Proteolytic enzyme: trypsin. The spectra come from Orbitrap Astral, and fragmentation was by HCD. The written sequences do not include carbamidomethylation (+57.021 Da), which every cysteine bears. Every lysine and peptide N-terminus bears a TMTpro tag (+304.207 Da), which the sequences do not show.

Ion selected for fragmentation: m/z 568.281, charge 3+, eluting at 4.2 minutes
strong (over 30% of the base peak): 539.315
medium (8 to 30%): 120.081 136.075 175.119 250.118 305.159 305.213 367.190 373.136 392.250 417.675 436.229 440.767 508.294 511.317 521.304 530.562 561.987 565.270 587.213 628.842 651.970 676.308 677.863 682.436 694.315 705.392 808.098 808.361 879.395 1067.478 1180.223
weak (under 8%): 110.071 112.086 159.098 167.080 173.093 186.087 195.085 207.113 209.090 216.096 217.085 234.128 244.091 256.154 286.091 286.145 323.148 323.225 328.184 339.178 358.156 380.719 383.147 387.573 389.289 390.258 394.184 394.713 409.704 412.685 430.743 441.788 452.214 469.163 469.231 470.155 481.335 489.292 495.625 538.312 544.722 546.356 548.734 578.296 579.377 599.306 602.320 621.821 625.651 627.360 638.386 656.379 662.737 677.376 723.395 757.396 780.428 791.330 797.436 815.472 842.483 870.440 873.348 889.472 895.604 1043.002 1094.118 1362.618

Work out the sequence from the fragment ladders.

Precursor neutral mass is 1701.821 Da (m/z 568.281, charge state 3+).

The y ladder begins at 19.018 (water plus a proton) and is read from the C-terminus:
y1 175.119: +156.101 = R
y3 436.229: +261.110 = a gap that may be F + N (this step gives no order)
y4 565.270: +129.041 = E
y5 694.315: +129.045 = E
y6 808.361: +114.046 = N
y7 879.395: +71.034 = A
y9 1067.478: +188.083 = a gap that may be S + T (this step gives no order)
Step from the final y ion to the whole peptide (MH+): 635.35 = residues not identified by this step

b series, reading in from the N-terminus, initial value a proton (1.007):
b1 392.250: +391.243 = S with the terminal +304.21
b2 539.315: +147.065 = F
b4 723.395: +184.080 = a gap that may be P + S (this step gives no order)

b 539.315 plus y 1067.478 differs from the neutral mass plus two protons by 97.04 = P
b 723.395 plus y 1067.478 differs from the neutral mass plus two protons by 87.04 = S
b 723.395 plus y 879.395 differs from the neutral mass plus two protons by 101.05 = T

So far the sequence reads SFPSTANEE[261.110]R, with masses in place of the unread parts.

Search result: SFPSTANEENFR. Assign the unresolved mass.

NF accounts for the 261.110 gap (calc. 261.111).
The peptide's calculated mass is 1701.828 Da.

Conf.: confident, 99%
Annotation: 175.119 is y1; 436.229 is y3; 565.270 is y4; 694.315 is y5; 808.361 is y6; 879.395 is y7; 1067.478 is y9; 392.250 is b1; 539.315 is b2; 723.395 is b4; 305.159 is y2-17; 676.308 is y5-18; 791.330 is y6-17; 521.304 is b2-18; 705.392 is b4-18; 511.317 is a2; 173.093 is TA internal; 186.087 is AN internal; 216.096 is NE-28 internal; 244.091 is NE internal; 373.136 is NEE internal; 112.086 is R-17 immonium; 120.081 is F immonium; 305.213 is whole tag